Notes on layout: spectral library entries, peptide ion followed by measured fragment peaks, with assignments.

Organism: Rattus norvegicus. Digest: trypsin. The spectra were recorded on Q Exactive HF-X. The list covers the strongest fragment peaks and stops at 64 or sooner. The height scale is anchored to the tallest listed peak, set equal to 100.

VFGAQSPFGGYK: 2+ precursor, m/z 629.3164
200.140   100%
201.120   9%
201.140   9%
205.100   17%
209.100   14%
213.720   14%
216.100   12%
219.150   76% = a2
219.170   5%
220.150   8%
221.090   11%
228.130   16%
246.160   16%
247.140   21% = b2
257.120   7%
276.130   6%
304.170   35% = b3
310.180   8% = y2
326.150   5%
336.120   8%
353.160   16%
356.140   6%
367.200   5% = y3
375.200   8% = b4
381.150   17%
413.070   8%
415.070   10%
424.220   20% = y4
435.270   8%
452.190   18%
474.270   6%
494.250   11%
522.240   7%
536.320   31%
540.250   5%
571.290   5% = y5
592.260   7%
649.400   11%
660.330   28%
668.340   66% = y6
707.860   5%
714.350   8%
737.360   8% = y7-H2O
745.430   5%
746.450   77%
755.370   50% = y7
784.310   6%
797.420   5%
801.330   5%
848.370   7%
865.400   7%
866.410   21% = y8-NH3
874.520   12%
883.430   11% = y8
884.450   8%
912.360   5%
954.470   11% = y9
1011.490   70% = y10
1059.590   15%
1060.610   6%
1142.630   16%
1158.560   9% = y11
1213.660   17%
1214.680   9%
Confidence: high

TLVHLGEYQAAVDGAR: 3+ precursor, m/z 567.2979
201.120   6%
213.650   15%
223.160   15%
227.100   56%
228.100   7%
237.130   9%
251.150   28%
260.200   14%
266.120   8%
282.670   6%
296.660   7%
299.170   9%
303.180   40% = y3
305.140   6%
323.150   27%
326.170   23%
332.180   18%
338.180   22%
350.220   9% = internal LVH
394.180   42%
395.190   9%
397.260   46%
409.210   12%
418.210   19% = y4
427.220   8%
436.230   8%
437.250   12%
443.250   6%
443.760   6%
451.260   16% = b4
461.770   57%
465.260   14%
493.250   78%
496.320   14%
508.280   15%
517.270   22% = y5
526.280   11%
548.290   5%
550.340   11%
564.330   13%
578.310   8%
588.310   26% = y6
592.320   100% = b11 2+
597.370   27%
606.340   16%
635.350   11%
645.350   7%
649.370   7%
659.350   29% = y7
661.370   6%
663.350   44%
677.380   17%
679.380   10%
696.440   49%
705.400   42%
748.440   8%
750.420   20% = b7
758.430   6%
776.440   40%
807.470   7%
825.480   33%
913.480   7% = b8
922.530   64%
993.570   9%
Confidence: high